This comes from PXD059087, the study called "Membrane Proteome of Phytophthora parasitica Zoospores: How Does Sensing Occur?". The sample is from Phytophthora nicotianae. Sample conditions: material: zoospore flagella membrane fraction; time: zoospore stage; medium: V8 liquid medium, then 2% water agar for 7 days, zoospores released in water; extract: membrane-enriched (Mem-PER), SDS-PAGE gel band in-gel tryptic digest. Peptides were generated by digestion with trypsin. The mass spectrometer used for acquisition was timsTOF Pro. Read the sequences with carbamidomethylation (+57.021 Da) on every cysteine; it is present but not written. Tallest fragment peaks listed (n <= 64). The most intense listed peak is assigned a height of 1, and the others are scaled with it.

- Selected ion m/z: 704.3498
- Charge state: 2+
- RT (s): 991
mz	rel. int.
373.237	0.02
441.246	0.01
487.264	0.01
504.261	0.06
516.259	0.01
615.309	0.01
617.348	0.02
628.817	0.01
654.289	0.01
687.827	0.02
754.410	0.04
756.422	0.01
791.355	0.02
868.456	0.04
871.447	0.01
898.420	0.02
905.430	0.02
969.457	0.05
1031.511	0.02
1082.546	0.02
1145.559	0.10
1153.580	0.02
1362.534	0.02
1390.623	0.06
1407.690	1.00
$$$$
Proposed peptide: YVNYNHIMPTR (toss-up, 40%); another sequence or form (toss-up, 60%)
Observed mass: 1406.685 Da
Peak annotations:
504.26: y4
617.35: y5
754.41: y6
868.46: y7
1031.51: y8
516.26: y8++
1145.56: y9
654.29: b5
791.36: b6
1407.69: precursor